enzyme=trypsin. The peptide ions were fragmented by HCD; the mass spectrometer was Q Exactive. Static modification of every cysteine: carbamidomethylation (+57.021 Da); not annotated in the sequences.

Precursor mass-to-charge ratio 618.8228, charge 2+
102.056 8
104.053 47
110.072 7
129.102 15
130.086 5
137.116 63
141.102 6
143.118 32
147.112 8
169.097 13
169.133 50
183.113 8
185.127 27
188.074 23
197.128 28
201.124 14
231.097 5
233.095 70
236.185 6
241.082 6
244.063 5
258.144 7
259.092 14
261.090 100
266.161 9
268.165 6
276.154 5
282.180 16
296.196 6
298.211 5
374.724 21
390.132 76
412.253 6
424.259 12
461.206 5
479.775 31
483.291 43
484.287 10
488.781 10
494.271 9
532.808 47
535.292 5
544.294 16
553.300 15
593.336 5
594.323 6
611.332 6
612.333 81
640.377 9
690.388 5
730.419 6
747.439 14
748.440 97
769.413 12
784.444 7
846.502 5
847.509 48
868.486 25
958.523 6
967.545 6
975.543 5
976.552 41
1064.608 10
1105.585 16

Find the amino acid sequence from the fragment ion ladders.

Precursor m/z = 618.8228, charge = 2+, neutral mass = 1235.631 Da.

From a start of water plus a proton (19.018), the y ions read from the C-terminal end:
y1 185.127: +166.109 = R(+10.01)
y2 298.211: +113.084 = L/I
y3 412.253: +114.042 = N
y4 483.291: +71.038 = A
y5 612.333: +129.042 = E
y6 748.440: +136.107 = K(+8.01)
y7 847.509: +99.069 = V
y8 976.552: +129.043 = E
y9 1105.585: +129.033 = E
Gap from the last y ion to MH+: 131.05 = M

b ladder, starting at 1.007 for a proton, read from the N-terminus:
b2 261.090: +260.083 = a gap that fits E + M (order open)
b3 390.132: +129.042 = E

The peptide that matches is MEEVK[+8.0142]EANIR[+10.0083], with a calculated mass of 1235.630 Da. These steps cannot tell L from I.

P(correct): 99%
Labelled peaks: 102.056 -> immonium E | 104.053 -> immonium M | 185.127 -> y1 | 231.097 -> internal EE-CO | 233.095 -> a2 | 236.185 -> internal VK[+8.0142] | 241.082 -> internal EE-H2O | 259.092 -> internal EE | 261.090 -> b2 | 266.161 -> internal K[+8.0142]E | 298.211 -> y2 | 374.724 -> y6 2+ | 390.132 -> b3 | 412.253 -> y3 | 424.259 -> y7 2+ | 479.775 -> y8-H2O 2+ | 483.291 -> y4 | 488.781 -> y8 2+ | 494.271 -> internal EEVK[+8.0142] | 544.294 -> y9-H2O 2+ | 553.300 -> y9 2+ | 594.323 -> y5-H2O | 612.333 -> y5 | 748.440 -> y6 | 847.509 -> y7 | 976.552 -> y8 | 1105.585 -> y9